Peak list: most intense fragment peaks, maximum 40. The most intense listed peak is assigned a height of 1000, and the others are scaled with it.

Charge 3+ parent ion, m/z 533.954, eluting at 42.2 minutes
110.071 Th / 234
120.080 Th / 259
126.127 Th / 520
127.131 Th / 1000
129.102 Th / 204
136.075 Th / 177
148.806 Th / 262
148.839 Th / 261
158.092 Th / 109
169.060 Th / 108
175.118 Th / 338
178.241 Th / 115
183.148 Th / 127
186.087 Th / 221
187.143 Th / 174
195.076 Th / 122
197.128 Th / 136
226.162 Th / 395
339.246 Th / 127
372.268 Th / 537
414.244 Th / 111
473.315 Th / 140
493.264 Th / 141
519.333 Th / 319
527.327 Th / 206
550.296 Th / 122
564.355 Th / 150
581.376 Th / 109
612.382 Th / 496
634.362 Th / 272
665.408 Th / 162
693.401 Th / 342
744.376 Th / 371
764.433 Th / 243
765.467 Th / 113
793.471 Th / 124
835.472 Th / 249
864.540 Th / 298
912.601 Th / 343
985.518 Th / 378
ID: ETGLTIGALGHEVFR [leaning]
Neutral mass: 1598.840 Da
Fragment ions:
* 110.071 = Imm-H
* 120.080 = Imm-F
* 158.092 = y1-NH3
* 175.118 = y1
* 493.264 = y9++
* 550.296 = y4
* 744.376 = y6
* 985.518 = y9

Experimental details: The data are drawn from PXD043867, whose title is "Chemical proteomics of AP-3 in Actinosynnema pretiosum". In terms of species, the sample is from Actinosynnema pretiosum. Experimental condition: strain: ATCC 31280; material: mycelium cell lysate; genotype: wild type; extract: photoaffinity probe pull-down, streptavidin enrichment; tmt mix: dead-YNE control probe (126) and QG-YNE AP-3 probe (127). Enzymatic digestion was performed using trypsin. Spectra from Orbitrap Fusion Lumos, fragmentation method HCD.